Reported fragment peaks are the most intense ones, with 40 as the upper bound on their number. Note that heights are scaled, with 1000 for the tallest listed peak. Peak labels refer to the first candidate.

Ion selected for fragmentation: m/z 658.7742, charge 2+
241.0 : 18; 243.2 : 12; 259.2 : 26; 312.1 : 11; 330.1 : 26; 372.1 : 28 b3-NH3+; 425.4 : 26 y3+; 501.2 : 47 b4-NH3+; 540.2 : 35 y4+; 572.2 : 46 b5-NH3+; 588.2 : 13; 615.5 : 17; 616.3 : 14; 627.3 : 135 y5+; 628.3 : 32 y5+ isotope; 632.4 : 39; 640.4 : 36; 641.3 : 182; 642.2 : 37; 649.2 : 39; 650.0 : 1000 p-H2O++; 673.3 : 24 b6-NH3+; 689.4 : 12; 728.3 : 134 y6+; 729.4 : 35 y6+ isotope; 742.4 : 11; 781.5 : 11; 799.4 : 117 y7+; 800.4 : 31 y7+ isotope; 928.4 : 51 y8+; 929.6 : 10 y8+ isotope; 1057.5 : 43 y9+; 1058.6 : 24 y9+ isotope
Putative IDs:
* QMEEATSDYDK - 0.99
Modifications: none
Chemical formula: C53H81N13O24S
Calculated monoisotopic mass: 1315.5238 Da
Precursor error: +7.6 ppm
Explained intensity: 78%
Bonds covered: 7 of 10
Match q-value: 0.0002
Measured neutral mass: 1315.534 Da

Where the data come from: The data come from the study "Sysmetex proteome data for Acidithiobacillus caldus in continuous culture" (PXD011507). Material from Acidithiobacillus caldus was analysed. Sample details: strain: DSM 8584; genome: GCF_000175575.2; setting: axenic continuous culture, 38 °C; medium: Mackintosh basal salt medium with 5 mM potassium tetrathionate, pH 2.0. Digested with trypsin. Peptides were fragmented with CID and the spectra were recorded on LTQ Orbitrap Elite. Fragment m/z values are accurate only to about 0.5.